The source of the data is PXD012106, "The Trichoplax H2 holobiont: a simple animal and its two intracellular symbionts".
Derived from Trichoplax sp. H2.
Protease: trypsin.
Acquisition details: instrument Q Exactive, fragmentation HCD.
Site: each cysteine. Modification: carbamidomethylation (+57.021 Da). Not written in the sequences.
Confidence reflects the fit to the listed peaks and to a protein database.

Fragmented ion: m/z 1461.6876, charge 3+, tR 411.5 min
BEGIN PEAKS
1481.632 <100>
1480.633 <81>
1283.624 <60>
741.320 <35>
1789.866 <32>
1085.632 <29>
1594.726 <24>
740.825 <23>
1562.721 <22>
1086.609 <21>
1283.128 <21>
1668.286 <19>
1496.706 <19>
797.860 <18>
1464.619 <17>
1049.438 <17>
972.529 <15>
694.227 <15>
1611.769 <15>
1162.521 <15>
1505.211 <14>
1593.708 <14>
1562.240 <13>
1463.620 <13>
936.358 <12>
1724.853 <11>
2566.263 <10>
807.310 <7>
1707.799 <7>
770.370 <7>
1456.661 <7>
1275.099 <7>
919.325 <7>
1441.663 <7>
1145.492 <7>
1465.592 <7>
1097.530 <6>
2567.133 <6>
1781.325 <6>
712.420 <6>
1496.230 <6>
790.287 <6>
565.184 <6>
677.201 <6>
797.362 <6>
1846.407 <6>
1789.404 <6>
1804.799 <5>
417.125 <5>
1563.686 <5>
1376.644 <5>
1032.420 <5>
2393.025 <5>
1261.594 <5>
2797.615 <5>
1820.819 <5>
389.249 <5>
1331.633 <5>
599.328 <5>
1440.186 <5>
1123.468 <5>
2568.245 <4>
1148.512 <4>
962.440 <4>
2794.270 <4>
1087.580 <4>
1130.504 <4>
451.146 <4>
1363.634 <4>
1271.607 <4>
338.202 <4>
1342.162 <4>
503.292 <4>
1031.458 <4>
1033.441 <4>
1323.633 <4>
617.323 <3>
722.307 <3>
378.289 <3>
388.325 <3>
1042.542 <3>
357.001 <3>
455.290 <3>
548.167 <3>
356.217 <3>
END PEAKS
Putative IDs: {"NYDGDEIELLVDQGAADPYLKDELLLPNFCNACNNNKK": 0.90}
Modified residues: only the fixed ones; Calculated mass: 4382.0471 Da; Share of listed intensity explained: 50%; Cleavages seen: 14 of 37; Neutral mass: 4382.041 Da; Order taken from the database: N1-D5, D12-Q13, G14-D17, P18-L25, P27-C30, N31-N34, N36-K38
Assignments:
  389.249 y3
  503.292 y4
  962.440 y8
  1480.633 y12
  740.825 y12^2
  1593.708 y13
  797.362 y13^2
  1283.128 y21^2
  1440.186 y25^2
  565.184 b5
  694.227 b6
  807.310 b7
  936.358 b8
  1049.438 b9
  1162.521 b10
  1261.594 b11
  1463.620 y12-NH3
  1331.633 y22-H2O^2
  548.167 b5-NH3
  677.201 b6-NH3
  790.287 b7-NH3
  919.325 b8-NH3
  1032.420 b9-NH3
  1145.492 b10-NH3
  356.217 internal IEL
  417.125 internal DGDE
  451.146 internal YDGD
  617.323 internal PYLKD
  1283.624 y21^2 M+1
  1464.619 y12-NH3 M+1
  1481.632 y12 M+1